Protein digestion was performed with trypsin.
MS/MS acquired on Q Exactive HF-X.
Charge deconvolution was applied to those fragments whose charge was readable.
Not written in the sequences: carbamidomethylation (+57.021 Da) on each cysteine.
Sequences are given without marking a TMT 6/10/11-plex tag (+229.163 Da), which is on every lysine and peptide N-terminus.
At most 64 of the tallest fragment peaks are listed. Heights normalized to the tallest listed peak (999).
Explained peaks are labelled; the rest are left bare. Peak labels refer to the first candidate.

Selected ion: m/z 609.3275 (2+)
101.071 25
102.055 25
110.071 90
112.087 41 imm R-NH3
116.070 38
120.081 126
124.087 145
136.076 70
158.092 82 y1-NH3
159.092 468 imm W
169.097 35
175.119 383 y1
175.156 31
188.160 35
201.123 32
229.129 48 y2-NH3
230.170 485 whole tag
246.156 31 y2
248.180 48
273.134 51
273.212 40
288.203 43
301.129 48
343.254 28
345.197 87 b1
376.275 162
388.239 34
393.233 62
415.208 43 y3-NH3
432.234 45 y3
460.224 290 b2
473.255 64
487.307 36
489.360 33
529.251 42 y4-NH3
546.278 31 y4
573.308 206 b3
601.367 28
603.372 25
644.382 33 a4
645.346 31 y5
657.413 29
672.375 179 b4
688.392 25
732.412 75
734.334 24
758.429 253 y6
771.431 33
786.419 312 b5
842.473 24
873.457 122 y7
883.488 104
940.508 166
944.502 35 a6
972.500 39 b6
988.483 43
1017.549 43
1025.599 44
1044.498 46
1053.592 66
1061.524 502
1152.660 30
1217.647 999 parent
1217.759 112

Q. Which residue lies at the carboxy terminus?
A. Arginine, R.

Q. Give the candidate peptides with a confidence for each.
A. DDLVNWAR
Confidence: almost certain, 99%
Other possibilities: none